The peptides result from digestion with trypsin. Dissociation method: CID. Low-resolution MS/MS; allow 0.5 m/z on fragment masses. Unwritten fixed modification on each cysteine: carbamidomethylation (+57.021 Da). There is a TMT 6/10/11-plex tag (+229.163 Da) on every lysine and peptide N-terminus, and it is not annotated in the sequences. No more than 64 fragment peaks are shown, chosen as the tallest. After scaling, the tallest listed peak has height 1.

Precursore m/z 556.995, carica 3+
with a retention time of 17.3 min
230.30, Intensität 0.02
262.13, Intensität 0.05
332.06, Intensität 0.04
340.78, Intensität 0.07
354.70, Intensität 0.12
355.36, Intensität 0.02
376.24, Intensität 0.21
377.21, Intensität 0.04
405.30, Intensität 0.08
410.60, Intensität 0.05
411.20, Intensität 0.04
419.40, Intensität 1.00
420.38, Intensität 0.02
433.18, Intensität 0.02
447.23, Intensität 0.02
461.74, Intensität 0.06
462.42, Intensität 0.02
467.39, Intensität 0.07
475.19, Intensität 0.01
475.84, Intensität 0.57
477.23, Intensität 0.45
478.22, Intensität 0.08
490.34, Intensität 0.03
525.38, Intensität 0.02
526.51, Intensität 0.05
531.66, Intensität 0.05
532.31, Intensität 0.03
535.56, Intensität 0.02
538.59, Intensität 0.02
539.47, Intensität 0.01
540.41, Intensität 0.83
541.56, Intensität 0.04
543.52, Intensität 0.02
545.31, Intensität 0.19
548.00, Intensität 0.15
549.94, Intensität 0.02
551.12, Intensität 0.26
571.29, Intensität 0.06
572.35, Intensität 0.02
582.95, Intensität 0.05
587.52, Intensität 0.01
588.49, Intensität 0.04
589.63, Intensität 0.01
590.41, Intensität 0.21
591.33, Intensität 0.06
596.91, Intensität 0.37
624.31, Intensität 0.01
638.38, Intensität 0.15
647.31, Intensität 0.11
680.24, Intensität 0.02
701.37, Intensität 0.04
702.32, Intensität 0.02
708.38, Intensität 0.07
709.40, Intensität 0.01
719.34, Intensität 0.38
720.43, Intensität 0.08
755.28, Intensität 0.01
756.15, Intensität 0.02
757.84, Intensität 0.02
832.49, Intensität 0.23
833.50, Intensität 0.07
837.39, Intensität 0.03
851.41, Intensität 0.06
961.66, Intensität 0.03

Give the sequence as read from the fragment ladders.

The precursor appears at m/z 556.995 with charge 3+; its neutral mass is 1667.963 Da.

y-ion series, C-terminus onward, starting at 19.018 (water plus a proton):
y1 376.24: +357.22 = K(+229.16)
y2 477.23: +100.99 = T
y3 590.41: +113.18 = L/I
y4 719.34: +128.93 = E
y5 832.49: +113.15 = L/I
y6 961.66: +129.17 = E
Beyond the last y ion, up to the whole peptide (MH+): 707.31 = unidentified residues

Start at 1.007 (a proton) and follow the b series from the N-terminus:
b ion 571.29: +570.28 = unidentified residues
b ion 708.38: +137.09 = H
b ion 837.39: +129.01 = E

Combined: [gap 570.28]HELELTK. These steps give only the mass of each gap. Read L as L or I.

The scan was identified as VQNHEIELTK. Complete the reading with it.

570.28: [TMT6plex]-VQN, 570.333 by calculation
Calculated mass 1667.961 Da; observed 1667.963 Da.

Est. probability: 99%
Matched peaks:
y1: 376.24
y2: 477.23
y3: 590.41
y4: 719.34
y5: 832.49
y6: 961.66
y7++: 549.94
y8+++: 405.30
b3: 571.29
b4: 708.38
b4++: 354.70
b5: 837.39
b5++: 419.40
b6++: 475.84
b7++: 540.41
b8++: 596.91
b9++: 647.31
y4-H2O: 701.37
b9-H2O++: 638.38
precursor-H2O+++: 551.12
y1 isotope: 377.21
y2 isotope: 478.22
y3 isotope: 591.33
y4-H2O isotope: 702.32
b4 isotope: 709.40
y4 isotope: 720.43
y5 isotope: 833.50